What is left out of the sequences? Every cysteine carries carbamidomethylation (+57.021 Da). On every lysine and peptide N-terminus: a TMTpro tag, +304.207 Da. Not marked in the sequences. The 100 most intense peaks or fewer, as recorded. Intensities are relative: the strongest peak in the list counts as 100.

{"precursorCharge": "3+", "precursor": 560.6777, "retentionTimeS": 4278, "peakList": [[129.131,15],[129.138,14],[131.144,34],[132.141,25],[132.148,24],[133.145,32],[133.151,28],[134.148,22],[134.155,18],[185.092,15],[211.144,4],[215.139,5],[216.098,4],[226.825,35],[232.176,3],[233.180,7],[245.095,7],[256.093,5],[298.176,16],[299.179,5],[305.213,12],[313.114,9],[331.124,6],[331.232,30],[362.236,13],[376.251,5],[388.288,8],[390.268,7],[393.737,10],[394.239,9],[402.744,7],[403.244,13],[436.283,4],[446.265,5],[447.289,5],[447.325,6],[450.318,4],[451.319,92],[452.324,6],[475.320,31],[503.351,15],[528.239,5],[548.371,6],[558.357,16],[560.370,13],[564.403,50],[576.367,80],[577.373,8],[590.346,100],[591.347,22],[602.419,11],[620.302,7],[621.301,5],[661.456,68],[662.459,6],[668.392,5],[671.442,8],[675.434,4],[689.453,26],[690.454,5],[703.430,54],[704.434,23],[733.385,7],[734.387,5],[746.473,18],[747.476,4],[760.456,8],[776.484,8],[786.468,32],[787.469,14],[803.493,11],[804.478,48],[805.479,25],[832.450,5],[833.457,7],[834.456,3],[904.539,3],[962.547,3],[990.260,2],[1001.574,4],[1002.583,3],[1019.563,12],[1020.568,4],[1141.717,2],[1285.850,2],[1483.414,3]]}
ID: GLTIGGTDPLK (high)
PTMs: only the fixed ones
Molecular formula: C63[13C]14H132N14[15N]4O22
Calculated monoisotopic mass: 1679.0115 Da
Cleavages seen: 10 of 10
Protein match: Phage related tail fibre protein (Bd2565, Q6MK48)
Annotated peaks:
  451.319 y1+
  576.367 b3+
  661.456 y3+
  564.403 y2+
  131.144 reporter
  133.145 reporter
  475.320 b2+
  331.232 y3++
  133.151 reporter
  689.453 b4+
  132.141 reporter
  132.148 reporter
  134.148 reporter
  134.155 reporter
  746.473 b5+
  558.357 b3-H2O+
  129.131 reporter
  129.138 reporter
  362.236 b1+
  1019.563 b8+
  305.213 whole tag
  803.493 b6+
  577.373 b3+ M+1
  776.484 y4+
  671.442 b4-H2O+
  452.324 y1+ M+1
  662.459 y3+ M+1
  331.124 internal GGTD
  548.371 a3+
  447.325 a2+
  215.139 internal LT
  690.454 b4+ M+1
  1020.568 b8+ M+1
  747.476 b5+ M+1
  216.098 internal GGT
  211.144 internal PL
  904.539 b7+

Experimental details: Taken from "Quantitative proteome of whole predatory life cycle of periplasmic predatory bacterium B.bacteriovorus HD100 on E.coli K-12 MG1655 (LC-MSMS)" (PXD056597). Derived from Bdellovibrio bacteriovorus HD100. Experimental condition: strain: HD100 and K-12 MG1655; material: cell pellet; genotype: wild type; medium: Ca/HEPES buffer. The digesting enzyme was trypsin. Instrument of acquisition: Orbitrap Fusion Lumos.